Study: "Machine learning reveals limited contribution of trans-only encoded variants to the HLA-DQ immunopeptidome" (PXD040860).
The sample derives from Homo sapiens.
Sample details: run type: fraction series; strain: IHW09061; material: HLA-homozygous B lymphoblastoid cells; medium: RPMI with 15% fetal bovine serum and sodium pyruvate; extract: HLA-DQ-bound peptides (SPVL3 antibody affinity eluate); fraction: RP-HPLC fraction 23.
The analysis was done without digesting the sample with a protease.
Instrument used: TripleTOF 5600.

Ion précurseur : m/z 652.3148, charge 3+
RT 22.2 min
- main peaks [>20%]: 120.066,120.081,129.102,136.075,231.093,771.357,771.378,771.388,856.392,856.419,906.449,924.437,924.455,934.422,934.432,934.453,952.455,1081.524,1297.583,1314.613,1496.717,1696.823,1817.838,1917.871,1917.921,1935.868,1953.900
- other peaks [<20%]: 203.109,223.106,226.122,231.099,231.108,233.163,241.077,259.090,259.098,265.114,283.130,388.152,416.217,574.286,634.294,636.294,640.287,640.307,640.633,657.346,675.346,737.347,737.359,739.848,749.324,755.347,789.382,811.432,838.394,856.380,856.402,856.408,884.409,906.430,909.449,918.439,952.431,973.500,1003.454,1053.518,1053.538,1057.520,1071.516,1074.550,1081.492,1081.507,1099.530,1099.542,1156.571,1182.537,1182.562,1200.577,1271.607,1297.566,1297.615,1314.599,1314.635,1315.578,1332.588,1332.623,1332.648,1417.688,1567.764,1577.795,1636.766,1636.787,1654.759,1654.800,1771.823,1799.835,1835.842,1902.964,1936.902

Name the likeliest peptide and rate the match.
EEFLRNYFTDKAASYT
ID confidence: very high

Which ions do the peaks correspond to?
y1 at 120.066; immonium F at 120.081; immonium Y at 136.075; a2 at 231.099; b2 at 259.090; y2-18 at 265.114; y2 at 283.130; b3-18 at 388.152; b5-18 at 657.346; b5 at 675.346; y7-18 at 737.347; y7 at 755.347; b6-18 at 771.378; b6 at 789.382; y8-18 at 838.394; y8 at 856.402; b15^2 at 918.439; a7 at 924.455; b7-18 at 934.432; b7 at 952.455; y9 at 1003.454; a8 at 1071.516; b8-18 at 1081.507; b8 at 1099.530; b9-18 at 1182.562; b9 at 1200.577; b10-18 at 1297.583; b10 at 1315.578; b12-18 at 1496.717; b13-18 at 1567.764; b14-18 at 1654.800; y14 at 1696.823; b15-18 at 1817.838; b15 at 1835.842